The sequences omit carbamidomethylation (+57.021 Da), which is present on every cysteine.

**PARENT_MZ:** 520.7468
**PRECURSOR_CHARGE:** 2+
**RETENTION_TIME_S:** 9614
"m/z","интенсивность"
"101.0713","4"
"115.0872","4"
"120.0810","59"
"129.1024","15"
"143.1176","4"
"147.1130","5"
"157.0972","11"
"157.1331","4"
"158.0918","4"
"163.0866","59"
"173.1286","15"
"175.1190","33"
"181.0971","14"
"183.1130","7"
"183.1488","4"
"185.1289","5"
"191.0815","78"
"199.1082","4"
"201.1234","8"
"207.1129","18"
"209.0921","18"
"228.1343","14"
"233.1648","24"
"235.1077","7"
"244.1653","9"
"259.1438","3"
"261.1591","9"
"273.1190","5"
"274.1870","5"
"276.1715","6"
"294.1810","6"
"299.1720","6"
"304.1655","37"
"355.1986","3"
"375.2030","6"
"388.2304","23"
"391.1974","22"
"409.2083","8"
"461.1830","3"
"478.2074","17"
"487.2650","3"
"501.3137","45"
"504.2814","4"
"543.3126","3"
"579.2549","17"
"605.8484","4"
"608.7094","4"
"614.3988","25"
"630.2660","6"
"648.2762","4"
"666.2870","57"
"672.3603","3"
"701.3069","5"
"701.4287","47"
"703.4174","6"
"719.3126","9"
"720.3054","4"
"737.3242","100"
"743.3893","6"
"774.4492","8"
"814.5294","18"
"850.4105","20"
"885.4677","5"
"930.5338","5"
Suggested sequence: [+43.0058]-FIASTGMDR (secure, 99%)
Mods: carbamylation on the N-terminus | Share of listed intensity explained: 53% | Bonds covered: 6 of 8 | Neutral mass: 1039.479 Da | Order taken from the database: G6-D8
What each peak is: 175.1190: y1; 478.2074: y4; 579.2549: y5; 666.2870: y6; 737.3242: y7; 850.4105: y8; 191.0815: b1; 304.1655: b2; 375.2030: b3; 158.0918: y1-NH3; 273.1190: y2-NH3; 461.1830: y4-NH3; 648.2762: y6-H2O; 719.3126: y7-H2O; 163.0866: a1; 276.1715: a2; 157.1331: int(IA-CO); 185.1289: int(IA); 120.0810: F immonium

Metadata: In terms of species, the sample is from Homo sapiens. Sample conditions: material: cell line; strain: SNU119. Proteins were subjected to digestion with trypsin. MS2 fragmentation method: HCD.